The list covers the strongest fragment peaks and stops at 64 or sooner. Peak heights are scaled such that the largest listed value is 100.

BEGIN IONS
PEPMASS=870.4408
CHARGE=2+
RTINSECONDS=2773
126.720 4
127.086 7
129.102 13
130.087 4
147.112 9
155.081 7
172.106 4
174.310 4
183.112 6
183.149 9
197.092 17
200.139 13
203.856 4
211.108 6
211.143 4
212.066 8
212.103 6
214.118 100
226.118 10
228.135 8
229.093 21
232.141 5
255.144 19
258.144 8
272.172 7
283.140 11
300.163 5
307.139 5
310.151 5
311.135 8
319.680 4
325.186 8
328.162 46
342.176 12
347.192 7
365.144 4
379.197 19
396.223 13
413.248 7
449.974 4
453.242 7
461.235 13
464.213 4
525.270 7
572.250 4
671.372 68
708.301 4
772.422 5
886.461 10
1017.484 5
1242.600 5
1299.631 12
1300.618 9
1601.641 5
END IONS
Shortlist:
* VNNIGPGAMNTPINAEK, very high
PTMs: none
Theoretical neutral mass: 1738.8672 Da
Precursor error: -0.1 ppm
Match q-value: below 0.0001
Neutral mass: 1738.867 Da
Stretches of unproven order: V1-N2, G5-M9, P12-I13, A15-E16
Peaks accounted for: 127.086 int GP-CO | 129.102 y1-H2O | 130.087 y1-NH3 | 147.112 y1 | 155.081 int GP | 183.149 int PI-CO | 197.092 b2-NH3 | 200.139 int NI-CO | 211.143 int PI | 212.103 int GPG | 214.118 b2 | 226.118 int PGA | 228.135 int NI | 229.093 int NN | 258.144 y2-H2O | 283.140 int GPGA | 300.163 a3 | 310.151 b3-H2O | 311.135 b3-NH3 | 325.186 int PIN | 328.162 b3 | 342.176 int NNI | 347.192 y3 | 396.223 int PINA | 461.235 y4 | 525.270 int PINAE | 572.250 int PGAMNT | 671.372 y6 | 772.422 y7 | 886.461 y8 | 1299.631 y13

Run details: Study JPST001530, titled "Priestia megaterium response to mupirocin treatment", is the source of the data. The sample derives from Priestia megaterium NBRC 15308 = ATCC 14581. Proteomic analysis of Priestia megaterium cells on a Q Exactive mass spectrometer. Sample details: strain: NBRC 15308 (ATCC 14581). The peptides result from digestion with trypsin. For these measurements the instrument was Q Exactive.